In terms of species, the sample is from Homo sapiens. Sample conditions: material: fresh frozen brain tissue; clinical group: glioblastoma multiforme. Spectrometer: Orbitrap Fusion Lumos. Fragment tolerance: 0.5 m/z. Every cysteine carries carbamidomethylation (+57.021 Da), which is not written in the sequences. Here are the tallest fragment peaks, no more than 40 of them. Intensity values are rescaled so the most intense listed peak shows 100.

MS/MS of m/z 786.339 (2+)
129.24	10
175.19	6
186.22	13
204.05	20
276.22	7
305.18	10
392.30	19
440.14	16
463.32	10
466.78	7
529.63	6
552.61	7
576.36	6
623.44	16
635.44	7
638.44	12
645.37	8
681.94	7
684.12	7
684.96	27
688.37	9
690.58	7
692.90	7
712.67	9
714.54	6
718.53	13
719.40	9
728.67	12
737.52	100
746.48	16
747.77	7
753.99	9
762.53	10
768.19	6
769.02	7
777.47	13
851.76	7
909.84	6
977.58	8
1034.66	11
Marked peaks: 204.05 y2 +GK | 305.18 y3 +T | 635.44 y5 +YS(ph) | 552.61 b5 | 623.44 b6 +A | 684.96 b11 2+ | 129.24 y1-H2O | 186.22 y2-H2O | 684.12 y6-H3PO4 | 737.52 precursor-H3PO4 2+ | 777.47 precursor-H2O 2+
ID: AVKRPAS(ph)M(ox)YS(ph)TGK
Confidence in the match: 55%
Close rivals: AVKRPAS(ph)M(ox)Y(ph)STGK 25%; AVKRPAS(ph)M(ox)YST(ph)GK 10%
Localization is not certain.
Protein match: Tripartite motif-containing protein 2 (TRIM2, Q9C040)